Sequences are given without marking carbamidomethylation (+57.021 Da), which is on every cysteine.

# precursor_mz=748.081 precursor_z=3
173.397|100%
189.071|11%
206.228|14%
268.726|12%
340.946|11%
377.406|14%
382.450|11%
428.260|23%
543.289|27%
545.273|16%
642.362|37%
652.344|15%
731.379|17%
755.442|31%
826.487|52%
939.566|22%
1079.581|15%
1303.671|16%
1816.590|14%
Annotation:
m/z 428.26: y4
m/z 543.29: y5 +D
m/z 642.36: y6 +V
m/z 755.44: y7 +I
m/z 826.49: y8 +A
m/z 939.57: y9 +L
m/z 1303.67: b12
Proposed peptide: LTPLQSSFAINMLAIVDGVPR (good)
Measured neutral mass: 2241.221 Da
Residues whose order the peaks leave open: L1-M12, G18-R21

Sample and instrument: Sample species: Ferrimicrobium acidiphilum DSM 19497. Conditions of this sample: run type: fraction series; strain: DSM 19497; material: cells; fraction: basic reverse phase fraction 09. The digestion used trypsin. Data were collected with HCD fragmentation on Orbitrap Fusion.